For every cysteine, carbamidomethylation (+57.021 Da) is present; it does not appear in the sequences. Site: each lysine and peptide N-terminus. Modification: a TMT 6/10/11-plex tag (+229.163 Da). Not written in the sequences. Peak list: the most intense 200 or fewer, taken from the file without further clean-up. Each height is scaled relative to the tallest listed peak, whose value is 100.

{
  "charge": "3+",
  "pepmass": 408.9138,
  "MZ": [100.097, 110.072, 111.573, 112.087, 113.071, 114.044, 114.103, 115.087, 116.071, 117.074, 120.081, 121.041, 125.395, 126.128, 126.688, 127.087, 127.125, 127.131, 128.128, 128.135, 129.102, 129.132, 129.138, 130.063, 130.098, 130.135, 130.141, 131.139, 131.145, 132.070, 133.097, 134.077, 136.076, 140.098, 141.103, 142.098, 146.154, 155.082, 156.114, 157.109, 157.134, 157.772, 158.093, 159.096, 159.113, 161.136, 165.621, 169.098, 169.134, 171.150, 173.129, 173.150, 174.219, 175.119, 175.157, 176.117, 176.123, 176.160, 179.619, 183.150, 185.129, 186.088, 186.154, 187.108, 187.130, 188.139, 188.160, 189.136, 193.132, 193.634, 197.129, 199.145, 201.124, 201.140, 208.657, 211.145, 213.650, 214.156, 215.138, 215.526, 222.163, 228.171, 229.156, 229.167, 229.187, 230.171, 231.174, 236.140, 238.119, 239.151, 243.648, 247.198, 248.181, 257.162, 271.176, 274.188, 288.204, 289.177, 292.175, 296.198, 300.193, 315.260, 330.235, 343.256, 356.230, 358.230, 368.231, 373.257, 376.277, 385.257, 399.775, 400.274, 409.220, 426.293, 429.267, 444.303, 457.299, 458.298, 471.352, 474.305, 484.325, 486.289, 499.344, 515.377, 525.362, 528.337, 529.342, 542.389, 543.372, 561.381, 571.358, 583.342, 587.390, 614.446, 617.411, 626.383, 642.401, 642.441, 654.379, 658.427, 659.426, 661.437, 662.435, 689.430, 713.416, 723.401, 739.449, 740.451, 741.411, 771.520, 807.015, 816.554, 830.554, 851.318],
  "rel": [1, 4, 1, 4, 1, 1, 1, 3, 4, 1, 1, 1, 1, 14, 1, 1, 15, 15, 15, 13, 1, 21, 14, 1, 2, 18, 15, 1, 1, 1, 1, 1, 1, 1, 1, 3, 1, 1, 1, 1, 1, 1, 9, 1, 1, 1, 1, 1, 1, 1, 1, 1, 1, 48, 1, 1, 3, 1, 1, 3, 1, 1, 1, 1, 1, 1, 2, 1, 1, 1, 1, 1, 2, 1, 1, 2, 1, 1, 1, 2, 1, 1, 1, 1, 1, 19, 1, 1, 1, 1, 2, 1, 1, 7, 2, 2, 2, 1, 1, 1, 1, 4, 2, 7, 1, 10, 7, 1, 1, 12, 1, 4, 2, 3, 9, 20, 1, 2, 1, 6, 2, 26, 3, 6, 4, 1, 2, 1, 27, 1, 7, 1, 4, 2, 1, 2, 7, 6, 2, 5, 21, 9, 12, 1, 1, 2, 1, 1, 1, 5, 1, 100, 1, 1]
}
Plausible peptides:
#1 QAGPASVPLR (prob. 99%)
Modifications: only the fixed ones
Chemical formula: C51[13C]4H94N15[15N]O15
Theoretical neutral mass: 1223.7189 Da
Precursor mass error: +0.5 ppm
Backbone bonds with an ion: 9 of 9
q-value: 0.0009
Protein match: Protein disulfide-isomerase A3 (PDIA3, P30101)
Residues: 131-140
Order not shown by the fragments: none
Interpreted peaks:
112.087 → Imm-R-NH3
126.128 → tag reporter
127.125 → tag reporter
127.131 → tag reporter
128.128 → tag reporter
128.135 → tag reporter
129.132 → tag reporter
129.138 → tag reporter
130.135 → tag reporter
130.141 → tag reporter
131.139 → tag reporter
131.145 → tag reporter
157.109 → y1-H2O
158.093 → y1-NH3
159.096 → y1-NH3+i
175.119 → y1
176.123 → y1+i
193.132 → y3²⁺
193.634 → y3²⁺+i
230.171 → cleaved tag
231.174 → cleaved tag+i
271.176 → y2-NH3
288.204 → y2
330.235 → a1
358.230 → b1
368.231 → y3-NH3
385.257 → y3
429.267 → b2
458.298 → a3
484.325 → y4
486.289 → b3
571.358 → y5
583.342 → b4
626.383 → a5
642.401 → y6
654.379 → b5
713.416 → a6
723.401 → b6-H2O
739.449 → y7
741.411 → b6

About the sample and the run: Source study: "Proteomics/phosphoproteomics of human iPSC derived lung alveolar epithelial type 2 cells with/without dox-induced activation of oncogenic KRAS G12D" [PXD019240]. Organism(s): Homo sapiens. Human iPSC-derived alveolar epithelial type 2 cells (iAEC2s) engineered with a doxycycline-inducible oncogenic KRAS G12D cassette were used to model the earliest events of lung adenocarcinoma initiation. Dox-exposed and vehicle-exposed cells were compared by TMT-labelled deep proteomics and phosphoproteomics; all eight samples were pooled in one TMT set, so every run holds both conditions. Recorded for this sample: strain: iPSC line with NKX2-1 GFP and SFTPC tdTomato reporters; material: iPSC-derived alveolar epithelial type 2 cells; genotype: doxycycline-inducible KRAS G12D in AAVS1; extract: whole proteome; tmt mix: doxycycline vs vehicle. Enzyme used for proteolysis: trypsin. The instrument was Q Exactive HF-X. Fragment m/z values are singly charged equivalents where a charge could be assigned, and as recorded otherwise.